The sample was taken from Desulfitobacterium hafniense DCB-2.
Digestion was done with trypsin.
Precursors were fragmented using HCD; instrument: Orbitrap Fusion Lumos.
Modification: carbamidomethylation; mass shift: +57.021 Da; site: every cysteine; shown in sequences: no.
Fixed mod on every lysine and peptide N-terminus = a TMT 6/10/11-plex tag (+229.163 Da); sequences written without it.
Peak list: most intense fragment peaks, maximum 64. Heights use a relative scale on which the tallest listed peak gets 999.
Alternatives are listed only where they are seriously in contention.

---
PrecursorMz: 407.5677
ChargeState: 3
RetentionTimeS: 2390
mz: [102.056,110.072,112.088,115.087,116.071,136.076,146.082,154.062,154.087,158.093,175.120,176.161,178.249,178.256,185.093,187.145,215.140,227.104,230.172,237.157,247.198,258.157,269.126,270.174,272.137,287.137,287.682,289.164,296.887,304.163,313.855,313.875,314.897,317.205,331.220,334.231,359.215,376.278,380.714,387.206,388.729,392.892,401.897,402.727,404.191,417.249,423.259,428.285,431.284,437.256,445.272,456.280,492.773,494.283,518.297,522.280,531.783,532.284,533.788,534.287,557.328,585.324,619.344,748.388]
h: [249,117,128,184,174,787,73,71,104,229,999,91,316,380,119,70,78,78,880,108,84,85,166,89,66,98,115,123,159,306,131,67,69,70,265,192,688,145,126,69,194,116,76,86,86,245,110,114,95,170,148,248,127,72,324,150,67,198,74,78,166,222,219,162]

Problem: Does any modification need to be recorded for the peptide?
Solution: No, none.

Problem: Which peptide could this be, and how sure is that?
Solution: SRETTIER (confidence 99%)

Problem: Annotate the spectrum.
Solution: 102.06 imm(E), 112.09 imm(R-17), 158.09 y1-17, 175.12 y1, 230.17 cleaved tag, 237.16 b2^2, 287.14 y2-17, 304.16 y2, 317.21 b1, 402.73 b5^2, 417.25 y3, 456.28 b2-17, 518.30 y4, 585.32 b3-17, 619.34 y5, 748.39 y6

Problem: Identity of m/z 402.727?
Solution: Identity of m/z 402.727: b5^2 - the first 5 residues (SRETT), charge 2+.